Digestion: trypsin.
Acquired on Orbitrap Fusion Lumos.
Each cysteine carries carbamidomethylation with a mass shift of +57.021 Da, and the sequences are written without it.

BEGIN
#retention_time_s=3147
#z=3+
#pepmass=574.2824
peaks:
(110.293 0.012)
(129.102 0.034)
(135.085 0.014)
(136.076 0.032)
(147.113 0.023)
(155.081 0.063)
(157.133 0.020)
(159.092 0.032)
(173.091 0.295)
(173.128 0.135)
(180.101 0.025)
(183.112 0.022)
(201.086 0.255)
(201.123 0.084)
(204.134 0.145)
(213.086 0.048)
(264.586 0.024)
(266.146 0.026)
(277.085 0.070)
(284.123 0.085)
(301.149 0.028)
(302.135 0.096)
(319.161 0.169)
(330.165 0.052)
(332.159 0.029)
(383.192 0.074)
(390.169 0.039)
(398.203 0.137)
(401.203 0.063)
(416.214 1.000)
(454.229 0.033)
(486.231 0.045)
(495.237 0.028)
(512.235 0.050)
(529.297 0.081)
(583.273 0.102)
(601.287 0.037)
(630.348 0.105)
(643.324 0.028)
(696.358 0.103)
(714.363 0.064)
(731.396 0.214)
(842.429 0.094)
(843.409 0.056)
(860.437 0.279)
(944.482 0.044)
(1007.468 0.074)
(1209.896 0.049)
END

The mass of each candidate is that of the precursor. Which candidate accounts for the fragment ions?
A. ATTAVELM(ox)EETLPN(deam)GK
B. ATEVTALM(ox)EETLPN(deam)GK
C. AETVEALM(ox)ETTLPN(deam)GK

The answer is C, AETVEALM(ox)ETTLPN(deam)GK. Count the b and y ions that match: 7 for A, 9 for B and 14 for C.

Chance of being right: 99%
Peaks accounted for: [(129.102, "y1-H2O"), (147.113, "y1"), (173.091, "a2"), (173.128, "internal-TV-CO"), (183.112, "internal-TV-H2O"), (201.086, "b2"), (201.123, "internal-TV"), (204.134, "y2"), (213.086, "internal-PN(deam)"), (277.085, "internal-M(ox)E"), (284.123, "b3-H2O"), (301.149, "y3-H2O"), (302.135, "b3"), (319.161, "y3"), (330.165, "internal-ETV"), (383.192, "b4-H2O"), (390.169, "internal-LM(ox)E"), (398.203, "y4-H2O"), (401.203, "b4"), (416.214, "y4"), (495.237, "y9-H2O^2+"), (512.235, "b5-H2O"), (529.297, "y5"), (583.273, "b6-H2O"), (601.287, "b6"), (630.348, "y6"), (696.358, "b7-H2O"), (714.363, "b7"), (731.396, "y7"), (842.429, "y8-H2O"), (843.409, "y8-NH3"), (860.437, "y8"), (1007.468, "y9")]